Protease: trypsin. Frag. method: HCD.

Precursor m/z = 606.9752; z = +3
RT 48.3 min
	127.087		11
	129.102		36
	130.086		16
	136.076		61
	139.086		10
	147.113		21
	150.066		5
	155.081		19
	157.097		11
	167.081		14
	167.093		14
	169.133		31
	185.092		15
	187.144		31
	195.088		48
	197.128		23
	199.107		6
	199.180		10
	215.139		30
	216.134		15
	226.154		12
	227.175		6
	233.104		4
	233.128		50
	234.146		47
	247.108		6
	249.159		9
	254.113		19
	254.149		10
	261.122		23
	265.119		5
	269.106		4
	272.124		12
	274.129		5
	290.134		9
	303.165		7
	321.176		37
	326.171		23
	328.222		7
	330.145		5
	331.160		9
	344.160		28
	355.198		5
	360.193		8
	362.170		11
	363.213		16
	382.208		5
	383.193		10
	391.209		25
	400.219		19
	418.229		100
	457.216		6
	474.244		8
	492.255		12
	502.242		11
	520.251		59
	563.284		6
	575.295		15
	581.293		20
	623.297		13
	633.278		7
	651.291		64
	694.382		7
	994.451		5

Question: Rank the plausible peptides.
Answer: HGPVEMPYTLLYPSSK [99%]

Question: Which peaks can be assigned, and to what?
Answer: 418.229 [y4]; 651.291 [b6]; 136.076 [imm Y]; 520.251 [b5]; 233.128 [internal PY-CO]; 195.088 [b2]; 234.146 [y2]; 321.176 [y3]; 129.102 [y1-H2O]; 187.144 [internal TL-CO]; 169.133 [internal PV-CO]; 215.139 [internal TL]; 344.160 [internal PYT-H2O]; 391.209 [b4]; 261.122 [internal PY]; 326.171 [internal PVE]; 197.128 [internal PV]; 147.113 [y1]; 581.293 [y5]; 400.219 [y4-H2O]; 155.081 [internal GP]; 254.113 [internal PSS-H2O]; 363.213 [a4]; 130.086 [y1-NH3]; 185.092 [internal PS]; 216.134 [y2-H2O]; 167.093 [a2]; 167.081 [internal PS-H2O]; 623.297 [a6]; 492.255 [a5]; 272.124 [internal PSS]; 157.097 [internal PS-CO]; 127.087 [internal GP-CO]; 362.170 [internal PYT]; 502.242 [b5-H2O]; 383.193 [internal GPVE]; 254.149 [internal GPV]; 199.180 [internal LL-CO]; 633.278 [b6-H2O]; 328.222 [internal TLL]; 303.165 [y3-H2O]; 694.382 [y6]; 227.175 [internal LL]; 247.108 [internal YT-H2O]; 274.129 [b3-H2O]; 265.119 [internal YT]; 994.451 [b9-H2O]